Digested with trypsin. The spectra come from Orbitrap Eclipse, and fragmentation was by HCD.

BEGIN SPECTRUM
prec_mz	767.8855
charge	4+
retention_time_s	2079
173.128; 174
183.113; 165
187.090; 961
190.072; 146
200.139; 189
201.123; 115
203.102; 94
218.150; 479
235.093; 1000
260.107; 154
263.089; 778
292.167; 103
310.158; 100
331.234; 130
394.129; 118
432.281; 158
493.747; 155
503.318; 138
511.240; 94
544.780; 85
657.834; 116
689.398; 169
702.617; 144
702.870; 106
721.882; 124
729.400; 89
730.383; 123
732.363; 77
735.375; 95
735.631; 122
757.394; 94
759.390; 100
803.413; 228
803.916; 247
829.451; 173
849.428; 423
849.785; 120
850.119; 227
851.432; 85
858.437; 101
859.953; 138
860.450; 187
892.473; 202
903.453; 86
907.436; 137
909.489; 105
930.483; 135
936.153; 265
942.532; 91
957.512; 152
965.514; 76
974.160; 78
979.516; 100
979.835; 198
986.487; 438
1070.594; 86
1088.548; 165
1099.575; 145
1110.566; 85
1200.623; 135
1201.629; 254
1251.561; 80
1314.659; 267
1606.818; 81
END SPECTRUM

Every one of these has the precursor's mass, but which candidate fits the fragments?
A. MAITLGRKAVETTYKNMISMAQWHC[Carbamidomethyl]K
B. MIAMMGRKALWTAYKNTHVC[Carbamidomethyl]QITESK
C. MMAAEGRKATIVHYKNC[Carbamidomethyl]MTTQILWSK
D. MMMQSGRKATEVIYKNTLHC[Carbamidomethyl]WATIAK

D, which is MMMQSGRKATEVIYKNTLHC[Carbamidomethyl]WATIAK.

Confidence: 99%
Labelled peaks: {"200.139": "y2-H2O", "201.123": "y2-NH3", "218.150": "y2", "235.093": "a2", "260.107": "internal MQ", "263.089": "b2", "292.167": "internal YK", "331.234": "y3", "394.129": "b3", "432.281": "y4", "493.747": "y8++", "503.318": "y5", "511.240": "b9++", "657.834": "y11++", "689.398": "y6", "721.882": "y12++", "732.363": "b13++", "803.413": "y13++", "803.916": "y13++ isotope", "849.428": "y7", "849.785": "y22+++", "850.119": "y22+++ isotope", "859.953": "y14++", "860.450": "y14++ isotope", "892.473": "y23+++", "909.489": "y15++", "936.153": "y24+++", "979.835": "y25+++", "986.487": "y8", "1099.575": "y9", "1110.566": "b19++", "1200.623": "y10", "1251.561": "b11", "1314.659": "y11"}